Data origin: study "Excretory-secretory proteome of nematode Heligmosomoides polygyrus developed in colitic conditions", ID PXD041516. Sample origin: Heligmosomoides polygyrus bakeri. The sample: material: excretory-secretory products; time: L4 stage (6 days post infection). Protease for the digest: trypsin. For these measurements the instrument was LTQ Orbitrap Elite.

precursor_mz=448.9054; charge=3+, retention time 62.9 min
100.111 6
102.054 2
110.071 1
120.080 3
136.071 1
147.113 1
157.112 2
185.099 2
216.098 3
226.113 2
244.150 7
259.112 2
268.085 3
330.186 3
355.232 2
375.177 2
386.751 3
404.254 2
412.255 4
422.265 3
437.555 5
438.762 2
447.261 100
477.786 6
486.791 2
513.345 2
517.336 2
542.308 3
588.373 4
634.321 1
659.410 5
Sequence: NEEEALAALKEK (99%)
Modified residues: none; Chemical formula: C57H97N15O22; Calculated monoisotopic mass: 1343.6933 Da; Precursor mass error: +0.8 ppm; Explained intensity: 20%; Measured neutral mass: 1343.694 Da; Order taken from the database: N1-E3, K10-E11
Marked peaks:
y9-18^2+	477.786
y6	659.410
y5	588.373
y8^2+	422.265
y7^2+	386.751
a2	216.098
y10-18^2+	542.308
y9^2+	486.791
y3	404.254
y4	517.336
E immonium	102.054
y1	147.113